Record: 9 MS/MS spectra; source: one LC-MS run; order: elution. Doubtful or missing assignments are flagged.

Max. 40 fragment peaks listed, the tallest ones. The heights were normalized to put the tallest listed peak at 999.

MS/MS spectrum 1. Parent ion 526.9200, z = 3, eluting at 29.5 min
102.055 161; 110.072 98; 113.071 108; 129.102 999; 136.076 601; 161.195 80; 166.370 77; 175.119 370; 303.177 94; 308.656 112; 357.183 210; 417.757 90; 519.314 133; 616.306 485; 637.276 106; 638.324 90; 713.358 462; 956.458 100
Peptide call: TEKYDPMPPESQR via the M+1 peak - 0.90
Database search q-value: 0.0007
Ions assigned: 136.08 is imm Y, 616.31 is y5, 713.36 is y6, 175.12 is y1, 357.18 is y6^2, 102.06 is imm E, 308.66 is y5^2, 303.18 is y2

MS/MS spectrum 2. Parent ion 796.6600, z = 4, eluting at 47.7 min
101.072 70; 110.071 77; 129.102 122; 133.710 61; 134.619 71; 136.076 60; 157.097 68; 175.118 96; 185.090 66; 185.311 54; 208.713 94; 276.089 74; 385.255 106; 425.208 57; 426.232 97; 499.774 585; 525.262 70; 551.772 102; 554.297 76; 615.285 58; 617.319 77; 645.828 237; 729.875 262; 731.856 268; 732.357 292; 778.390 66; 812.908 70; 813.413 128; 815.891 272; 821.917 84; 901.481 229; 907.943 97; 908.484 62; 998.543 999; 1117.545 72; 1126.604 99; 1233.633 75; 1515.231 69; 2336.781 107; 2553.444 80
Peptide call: GDPRGDQGTHLSALGPAPSLQQPPYQQPLR via the M+2 peak - 0.85
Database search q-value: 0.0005
Ions assigned: 998.54 is y8, 499.77 is y8^2, 732.36 is b15^2+i, 815.89 is b17^2, 731.86 is b15^2, 901.48 is y7, 385.26 is y3, 1126.60 is y9, 426.23 is internal PSLQ, 907.94 is b19^2, 175.12 is y1, 110.07 is imm H, 101.07 is imm Q, 157.10 is internal PS-28, 185.09 is internal PS, 136.08 is imm Y

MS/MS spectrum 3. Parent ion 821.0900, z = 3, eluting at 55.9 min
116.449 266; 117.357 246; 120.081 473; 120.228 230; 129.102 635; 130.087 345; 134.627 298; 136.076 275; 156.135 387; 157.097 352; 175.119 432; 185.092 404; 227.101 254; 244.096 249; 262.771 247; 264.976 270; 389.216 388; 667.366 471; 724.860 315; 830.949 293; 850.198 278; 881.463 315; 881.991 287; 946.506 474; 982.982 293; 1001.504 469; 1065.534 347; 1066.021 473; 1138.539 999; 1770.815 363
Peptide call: SPEQQETVLDGNLIIRYDVDR via the M+1 peak - 0.85
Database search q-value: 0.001
Ions assigned: 667.37 is y11^2, 1001.50 is y17-17^2, 175.12 is y1, 185.09 is b2, 389.22 is y3, 157.10 is a2, 1065.53 is y18-17^2, 881.46 is y15^2, 830.95 is y14^2, 136.08 is imm Y

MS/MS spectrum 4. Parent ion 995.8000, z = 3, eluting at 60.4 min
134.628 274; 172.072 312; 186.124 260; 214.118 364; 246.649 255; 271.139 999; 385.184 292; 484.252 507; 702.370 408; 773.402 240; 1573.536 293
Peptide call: NGVNVVSGPIFDYNYDGHFDAPDEITK via the M+2 peak - 0.55; NGVNVVSGPIFDYN(deam)YDGHFDAPDEITK via the M+1 peak - 0.05
Ions assigned (top candidate): 271.14 is b3, 484.25 is b5, 702.37 is y6, 214.12 is internal VN, 172.07 is b2, 385.18 is b4, 186.12 is internal VN-28, 773.40 is y7

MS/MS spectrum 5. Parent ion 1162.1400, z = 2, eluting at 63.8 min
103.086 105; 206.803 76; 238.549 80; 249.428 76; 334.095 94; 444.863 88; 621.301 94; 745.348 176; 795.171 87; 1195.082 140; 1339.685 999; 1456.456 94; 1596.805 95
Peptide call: VLGELTISGLPPTVTVPEGDTAR via the M+1 peak - 0.60
Ions assigned: 1339.69 is y13, 745.35 is y7, 1596.81 is y16

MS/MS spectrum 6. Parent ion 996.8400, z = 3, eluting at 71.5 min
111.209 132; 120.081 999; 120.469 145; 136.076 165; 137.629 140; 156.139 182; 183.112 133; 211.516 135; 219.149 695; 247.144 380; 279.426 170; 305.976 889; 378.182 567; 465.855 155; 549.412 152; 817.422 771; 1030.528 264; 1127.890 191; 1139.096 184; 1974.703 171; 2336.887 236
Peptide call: VFFGEGDGIIRELC(cam)ISYGGVGPATIC(cam)AK via the M+2 peak - 0.60
Ions assigned: 120.08 is imm F, 817.42 is y8, 219.15 is a2, 378.18 is y3, 247.14 is b2, 1030.53 is y11, 136.08 is imm Y

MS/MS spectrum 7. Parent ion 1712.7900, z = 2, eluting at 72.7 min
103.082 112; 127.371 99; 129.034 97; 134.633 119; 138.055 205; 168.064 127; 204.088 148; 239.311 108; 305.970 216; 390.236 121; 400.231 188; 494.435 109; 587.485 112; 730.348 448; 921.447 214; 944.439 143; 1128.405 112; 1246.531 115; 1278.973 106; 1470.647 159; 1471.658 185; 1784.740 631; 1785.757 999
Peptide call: ILYLDSSEIC(cam)FPTVPGC(cam)PGAWDVDSENPQR via the M+2 peak - 0.60
Ions assigned: 1785.76 is y16+i, 1784.74 is y16, 730.35 is y6, 921.45 is b8, 400.23 is y3, 1471.66 is y13+i, 1470.65 is y13, 944.44 is y8, 390.24 is b3

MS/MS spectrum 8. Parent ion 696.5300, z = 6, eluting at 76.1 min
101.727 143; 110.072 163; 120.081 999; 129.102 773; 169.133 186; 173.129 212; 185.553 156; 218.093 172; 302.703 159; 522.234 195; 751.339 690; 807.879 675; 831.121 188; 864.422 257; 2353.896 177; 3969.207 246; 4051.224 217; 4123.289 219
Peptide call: IKFDDVVQAIKDHAFVTSSFPVILSIEEHC(cam)SVEQQR via the M+2 peak - 0.55
Ions assigned: 120.08 is imm F, 751.34 is y12^2, 807.88 is y13^2, 864.42 is y14^2, 522.23 is y8^2, 110.07 is imm H

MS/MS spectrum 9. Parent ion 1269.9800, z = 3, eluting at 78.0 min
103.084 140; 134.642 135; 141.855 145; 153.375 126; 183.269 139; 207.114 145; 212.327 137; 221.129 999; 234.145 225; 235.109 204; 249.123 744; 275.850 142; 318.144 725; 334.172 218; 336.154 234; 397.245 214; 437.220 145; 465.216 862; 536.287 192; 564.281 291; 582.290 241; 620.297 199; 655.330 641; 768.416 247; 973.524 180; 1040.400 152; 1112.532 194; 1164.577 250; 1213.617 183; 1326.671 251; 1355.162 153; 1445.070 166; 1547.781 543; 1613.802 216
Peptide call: TFSFVMPSLVEEIPLDKDDLGFITSSQSAAYAISK via the M+1 peak - 0.60
Ions assigned: 221.13 is a2, 465.22 is b4-18, 249.12 is b2, 318.14 is b3-18, 655.33 is y13-17^2, 1547.78 is y29^2, 564.28 is b5-18, 1326.67 is y13, 582.29 is b5, 336.15 is b3, 234.15 is y2, 1613.80 is b30^2, 397.25 is internal PSLV, 235.11 is internal FS, 1213.62 is y12, 207.11 is internal FS-28

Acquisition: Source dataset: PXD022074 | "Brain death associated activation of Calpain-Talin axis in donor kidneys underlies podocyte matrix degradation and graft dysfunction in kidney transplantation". The sample analysed here came from Homo sapiens. Sample details: run type: fraction series; material: kidney cortex biopsy, pooled; fraction: gel slice 06. The peptides result from digestion with trypsin. The experiment used Q Exactive HF as its mass spectrometer.